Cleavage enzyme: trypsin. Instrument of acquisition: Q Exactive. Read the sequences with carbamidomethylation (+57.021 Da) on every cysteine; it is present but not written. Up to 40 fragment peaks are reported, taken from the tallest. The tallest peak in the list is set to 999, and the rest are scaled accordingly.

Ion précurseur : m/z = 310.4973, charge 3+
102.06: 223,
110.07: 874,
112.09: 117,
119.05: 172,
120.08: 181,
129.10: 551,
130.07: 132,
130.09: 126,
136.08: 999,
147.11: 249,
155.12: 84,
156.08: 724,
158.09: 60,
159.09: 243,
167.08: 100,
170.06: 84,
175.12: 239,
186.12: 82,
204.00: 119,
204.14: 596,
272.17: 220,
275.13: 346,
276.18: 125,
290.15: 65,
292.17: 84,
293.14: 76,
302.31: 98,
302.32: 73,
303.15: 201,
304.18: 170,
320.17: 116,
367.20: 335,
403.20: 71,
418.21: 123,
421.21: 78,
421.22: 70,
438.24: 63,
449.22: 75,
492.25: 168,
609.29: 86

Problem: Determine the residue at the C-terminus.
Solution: K, that is, lysine.

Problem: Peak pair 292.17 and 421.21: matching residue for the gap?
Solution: The step is 129.04; glutamate (E) has residue mass 129.04 and matches it.

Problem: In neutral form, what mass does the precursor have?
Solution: With 1.00728 as the proton mass, (m/z − 1.00728) × 3 = 928.470 Da.

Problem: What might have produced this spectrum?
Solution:
1) KYEAAYGK	99%

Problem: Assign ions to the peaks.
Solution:
136.08 → imm Y
204.14 → y2
129.10 → y1-H2O
367.20 → y3
147.11 → y1
102.06 → imm E
492.25 → b4
130.09 → y1-NH3
292.17 → b2
186.12 → y2-H2O
421.21 → b3
403.20 → b3-H2O
438.24 → y4

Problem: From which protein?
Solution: enoyl-CoA hydratase (HADHA, A0A3Q1NDR1), residues 742 to 749.

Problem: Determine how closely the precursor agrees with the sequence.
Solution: The deviation from the calculated m/z of 310.4958 is +5.0 ppm.

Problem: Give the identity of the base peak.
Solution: m/z 136.08 is due to imm Y, that is, the immonium ion of tyrosine.